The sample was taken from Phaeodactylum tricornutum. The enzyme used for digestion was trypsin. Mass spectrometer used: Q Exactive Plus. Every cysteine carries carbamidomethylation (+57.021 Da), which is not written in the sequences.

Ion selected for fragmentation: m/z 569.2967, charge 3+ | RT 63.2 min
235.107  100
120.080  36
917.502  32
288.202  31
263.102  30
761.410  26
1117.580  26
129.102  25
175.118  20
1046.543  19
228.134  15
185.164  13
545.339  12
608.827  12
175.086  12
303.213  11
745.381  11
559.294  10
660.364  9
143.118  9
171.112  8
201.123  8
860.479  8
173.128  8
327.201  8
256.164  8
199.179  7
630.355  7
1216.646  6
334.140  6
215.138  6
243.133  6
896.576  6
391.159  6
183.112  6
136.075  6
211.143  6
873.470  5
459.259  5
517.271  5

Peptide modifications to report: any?
Nope.

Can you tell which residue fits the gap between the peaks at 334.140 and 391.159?
Subtraction gives 57.019, which matches the residue mass of glycine (G) (57.021).

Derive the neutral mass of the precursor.
That works out to 1704.868 Da: (m/z − 1.00728) × 3.

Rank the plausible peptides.
DFAGVVAEGVTDIEKR (prob. 99%)

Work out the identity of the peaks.
235.107 is a2, 120.080 is F immonium, 917.502 is y8, 263.102 is b2, 761.410 is y6, 1117.580 is y10, 175.118 is y1, 1046.543 is y9, 228.134 is int. AGV, 545.339 is y4, 608.827 is y11++, 303.213 is y2, 559.294 is y10++, 660.364 is y5, 143.118 is int. VA-CO, 171.112 is int. VA, 201.123 is int. VT, 860.479 is y7, 173.128 is int. VT-CO, 327.201 is int. AGVV, 256.164 is int. GVV, 1216.646 is y11, 334.140 is b3, 215.138 is int. IE-CO, 243.133 is int. IE, 391.159 is b4, 183.112 is int. VT-H2O, 459.259 is y8++

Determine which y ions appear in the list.
y1, y2, y4, y5, y6, y7, y8, y9, y10 and y11.

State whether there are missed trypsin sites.
The missed-cleavage count is 1, with no cut after K15.

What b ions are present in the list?
b2, b3 and b4.